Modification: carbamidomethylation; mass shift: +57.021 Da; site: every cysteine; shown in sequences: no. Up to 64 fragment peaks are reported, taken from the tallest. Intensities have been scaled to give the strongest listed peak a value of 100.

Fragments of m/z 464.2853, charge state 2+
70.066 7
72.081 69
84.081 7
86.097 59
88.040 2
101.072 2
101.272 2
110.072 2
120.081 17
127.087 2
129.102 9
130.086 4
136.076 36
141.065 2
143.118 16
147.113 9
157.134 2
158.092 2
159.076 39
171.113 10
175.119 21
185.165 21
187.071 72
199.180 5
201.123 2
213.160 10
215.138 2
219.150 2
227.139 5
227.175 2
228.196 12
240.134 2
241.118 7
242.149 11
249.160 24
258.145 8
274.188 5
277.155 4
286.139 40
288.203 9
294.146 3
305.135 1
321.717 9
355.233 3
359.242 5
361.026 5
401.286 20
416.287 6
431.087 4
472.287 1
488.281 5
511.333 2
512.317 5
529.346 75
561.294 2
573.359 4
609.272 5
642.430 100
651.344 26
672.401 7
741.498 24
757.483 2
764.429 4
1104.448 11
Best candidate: DAVIQLLR
Confidence: 99%
Mods: none; Elemental formula: C41H74N12O12; Mass error: +1.2 ppm; Matched intensity: 71%; Observed mass: 926.556 Da
Marked peaks: 175.12 = y1, 288.20 = y2, 401.29 = y3, 529.35 = y4, 642.43 = y5, 321.72 = y5^2, 741.50 = y6, 187.07 = b2, 286.14 = b3, 158.09 = y1-NH3, 511.33 = y4-H2O, 512.32 = y4-NH3, 88.04 = a1, 159.08 = a2, 258.15 = a3, 143.12 = int AV-CO, 171.11 = int AV, 185.17 = int VI-CO, 199.18 = int LL-CO, 213.16 = int VI, 227.18 = int LL, 242.15 = int IQ, 355.23 = int IQL, 72.08 = Imm-V, 86.10 = Imm-L/I, 101.07 = Imm-Q

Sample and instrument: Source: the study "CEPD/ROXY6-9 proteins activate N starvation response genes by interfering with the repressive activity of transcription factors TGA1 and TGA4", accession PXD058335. Species: Arabidopsis thaliana. For digestion, trypsin was used. Spectra from Q Exactive HF. Fragments with a clear isotope pattern were recalculated as singly charged ions.